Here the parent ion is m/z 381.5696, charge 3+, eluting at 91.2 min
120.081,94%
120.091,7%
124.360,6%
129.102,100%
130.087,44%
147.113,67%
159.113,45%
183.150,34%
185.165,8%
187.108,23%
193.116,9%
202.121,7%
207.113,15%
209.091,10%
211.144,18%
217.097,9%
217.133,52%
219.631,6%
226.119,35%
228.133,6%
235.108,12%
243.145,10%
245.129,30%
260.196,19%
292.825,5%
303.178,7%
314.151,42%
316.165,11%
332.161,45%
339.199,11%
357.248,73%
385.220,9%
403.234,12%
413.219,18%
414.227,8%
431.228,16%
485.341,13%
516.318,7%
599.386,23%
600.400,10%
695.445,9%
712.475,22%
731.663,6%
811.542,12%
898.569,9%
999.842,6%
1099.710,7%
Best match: PFSVLNKPLK
Posterior probability: 0.99
Modifications: none
Formula: C55H91N13O13
Bonds covered: 8 of 9
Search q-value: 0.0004
Protein: DNA-directed RNA polymerase subunit beta' (rpoC, Q1LI21)
Position in protein: 594-603
Measured neutral mass: 1141.687 Da
Order not fixed by the main ion series: P1-F2
Peak assignments: 120.08: immonium F, 129.10: y1-H2O, 130.09: y1-NH3, 147.11: y1, 159.11: int SV-CO, 183.15: int PL-CO, 187.11: int SV, 207.11: int FS-CO, 211.14: int PL, 217.10: int FS-H2O, 217.13: a2, 228.13: int LN, 235.11: int FS, 243.15: int NK, 245.13: b2, 260.20: y2, 314.15: b3-H2O, 332.16: b3, 357.25: y3, 385.22: b7-NH3 2+, 403.23: a4, 413.22: b4-H2O, 431.23: b4, 485.34: y4, 599.39: y5, 695.45: y6-NH3, 712.48: y6, 811.54: y7, 898.57: y8

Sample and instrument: Taxonomy: Cupriavidus metallidurans CH34. Sample conditions: medium: Tris-buffered mineral salt medium with sodium gluconate. Enzymatic digestion was performed using trypsin. Instrument and fragmentation method: Orbitrap Exploris 480, HCD.